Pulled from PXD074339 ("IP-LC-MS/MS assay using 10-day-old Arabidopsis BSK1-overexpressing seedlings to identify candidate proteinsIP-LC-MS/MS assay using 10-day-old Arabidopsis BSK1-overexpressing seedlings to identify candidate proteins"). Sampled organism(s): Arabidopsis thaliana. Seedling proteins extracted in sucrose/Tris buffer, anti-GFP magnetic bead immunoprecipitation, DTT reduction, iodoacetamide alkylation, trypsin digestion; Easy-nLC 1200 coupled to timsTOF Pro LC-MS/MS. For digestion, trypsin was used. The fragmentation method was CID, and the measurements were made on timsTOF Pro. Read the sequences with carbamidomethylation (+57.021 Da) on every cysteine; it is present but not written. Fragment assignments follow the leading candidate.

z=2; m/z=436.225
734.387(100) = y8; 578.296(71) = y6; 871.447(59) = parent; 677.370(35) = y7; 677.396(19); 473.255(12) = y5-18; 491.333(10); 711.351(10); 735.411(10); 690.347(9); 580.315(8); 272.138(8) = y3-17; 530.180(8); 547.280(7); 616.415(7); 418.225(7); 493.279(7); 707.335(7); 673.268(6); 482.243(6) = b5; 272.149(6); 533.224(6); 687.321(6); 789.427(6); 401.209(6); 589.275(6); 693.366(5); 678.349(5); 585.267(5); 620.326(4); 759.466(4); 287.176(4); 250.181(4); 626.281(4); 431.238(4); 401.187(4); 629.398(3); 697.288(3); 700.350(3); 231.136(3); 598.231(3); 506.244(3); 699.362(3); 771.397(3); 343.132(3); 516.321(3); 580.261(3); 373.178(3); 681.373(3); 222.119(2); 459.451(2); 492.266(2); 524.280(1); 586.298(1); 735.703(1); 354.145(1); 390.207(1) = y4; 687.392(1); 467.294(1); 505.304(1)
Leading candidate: HGVSTTGGR, 0.95
Formula: C34H58N14O13 | Theoretical neutral mass: 870.4308 Da | Neutral mass: 870.435 Da